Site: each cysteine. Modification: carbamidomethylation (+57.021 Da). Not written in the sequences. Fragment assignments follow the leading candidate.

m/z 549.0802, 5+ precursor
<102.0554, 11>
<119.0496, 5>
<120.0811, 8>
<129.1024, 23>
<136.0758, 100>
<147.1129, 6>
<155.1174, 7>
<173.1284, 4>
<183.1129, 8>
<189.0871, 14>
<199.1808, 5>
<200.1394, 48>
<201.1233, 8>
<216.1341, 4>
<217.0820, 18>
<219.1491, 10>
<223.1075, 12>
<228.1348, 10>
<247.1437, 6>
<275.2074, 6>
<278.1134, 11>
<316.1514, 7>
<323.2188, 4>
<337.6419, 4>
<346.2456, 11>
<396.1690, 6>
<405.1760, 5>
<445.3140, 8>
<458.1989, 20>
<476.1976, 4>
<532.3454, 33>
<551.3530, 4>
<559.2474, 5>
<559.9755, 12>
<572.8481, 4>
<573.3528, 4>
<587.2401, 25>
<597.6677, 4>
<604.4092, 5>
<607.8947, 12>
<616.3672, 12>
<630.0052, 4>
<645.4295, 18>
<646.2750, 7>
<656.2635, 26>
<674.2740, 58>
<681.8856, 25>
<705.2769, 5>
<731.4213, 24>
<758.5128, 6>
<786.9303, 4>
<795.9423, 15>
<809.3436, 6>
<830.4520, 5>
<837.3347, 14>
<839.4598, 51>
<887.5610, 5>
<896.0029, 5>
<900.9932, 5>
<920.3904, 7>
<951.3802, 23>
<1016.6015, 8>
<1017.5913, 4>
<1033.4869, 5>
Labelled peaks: y1 at 147.1129 | y2 at 275.2074 | y3 at 346.2456 | y4 at 445.3140 | y5 at 532.3454 | y6 at 645.4295 | y6++ at 323.2188 | y7 at 758.5128 | y8 at 887.5610 | y9 at 1016.6015 | y10++ at 572.8481 | y11++ at 616.3672 | y12++ at 681.8856 | y13++ at 731.4213 | y14++ at 795.9423 | y15++ at 839.4598 | y15+++ at 559.9755 | y16++ at 896.0029 | y16+++ at 597.6677 | b4 at 458.1989 | b5 at 587.2401 | b6 at 674.2740 | b6++ at 337.6419 | b7 at 837.3347 | b8 at 951.3802 | b8++ at 476.1976 | y1-H2O at 129.1024 | y14-H2O++ at 786.9303 | y15-H2O++ at 830.4520 | b6-H2O at 656.2635 | a5 at 559.2474 | a6 at 646.2750 | a7 at 809.3436 | IS-CO internal at 173.1284 | IS-H2O internal at 183.1129 | ES-CO internal at 189.0871 | AK internal at 200.1394 | IS internal at 201.1233 | SK internal at 216.1341 | ES internal at 217.0820 | NI internal at 228.1348 | YN internal at 278.1134 | SEV internal at 316.1514 | imm(E) at 102.0554 | imm(Y) at 136.0758 | y10++ M+1 at 573.3528
Match: GREDESYNISEVMSKEEILSVAKK
Est. probability: 99%
Alternative assignments: none
Modifications: none
Theoretical neutral mass: 2740.3589 Da
Mass error: +2.1 ppm
Share of listed intensity explained: 86%
Backbone bonds with an ion: 20 of 23
Organism: Homo sapiens
Order not fixed by the main ion series: G1-D4

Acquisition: Organism: Homo sapiens. The sample: extract: whole proteome; method: triplex SILAC (light/medium/heavy), basic reversed-phase fractionation, Q Exactive; silac mix: light DMSO, medium lenalidomide 1 uM, heavy lenalidomide 10 uM; fraction: 05. The peptides result from digestion with trypsin. Peptide fragmentation: HCD.